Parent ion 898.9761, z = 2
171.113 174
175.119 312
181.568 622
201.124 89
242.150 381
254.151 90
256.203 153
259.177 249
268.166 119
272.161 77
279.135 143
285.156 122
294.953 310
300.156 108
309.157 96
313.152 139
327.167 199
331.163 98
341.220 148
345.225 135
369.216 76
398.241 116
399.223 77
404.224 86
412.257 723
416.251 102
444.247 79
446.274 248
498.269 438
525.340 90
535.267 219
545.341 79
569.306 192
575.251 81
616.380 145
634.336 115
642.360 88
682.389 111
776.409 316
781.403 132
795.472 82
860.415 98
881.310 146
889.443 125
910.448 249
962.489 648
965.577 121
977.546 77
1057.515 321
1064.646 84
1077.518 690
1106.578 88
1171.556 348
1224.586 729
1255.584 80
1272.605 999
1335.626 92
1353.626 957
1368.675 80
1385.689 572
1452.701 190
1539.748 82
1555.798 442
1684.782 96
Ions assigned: y1 +R (175.119) | y4 +TGA (404.224) | y5 +M (535.267) | y6 +V (634.336) | y7 +F (781.403) | y8 +E (910.448) | y9 +F (1057.515) | y10 +N (1171.556) | y11 +T (1272.605) | y12 +I (1385.689) | y13 +K[+42.0106] (1555.798) | b2 +AK[+42.0106] (242.150) | b3 +K[+42.0106] (412.257) | b4 +I (525.340) | y11-NH3 (1255.584) | y12-NH3 (1368.675)
Proposed peptide: AK[+42.0106]K[+42.0106]ITNFEFVMTGAR
Confidence: 0.90
Modifications: acetylation on K2 and acetylation on K3; From protein: Essential for maintenance of the cell wall protein 1 (EMW1, P42842); Location: 276-290; Order not fixed by the main ion series: A1-K2, T12-A14

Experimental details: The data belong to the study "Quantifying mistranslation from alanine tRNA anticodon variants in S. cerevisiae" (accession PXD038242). Organism of origin: Saccharomyces cerevisiae. The sample: material: cells; medium: medium lacking leucine and uracil. Protein cleavage by trypsin. Spectra were recorded on Orbitrap Eclipse using HCD fragmentation.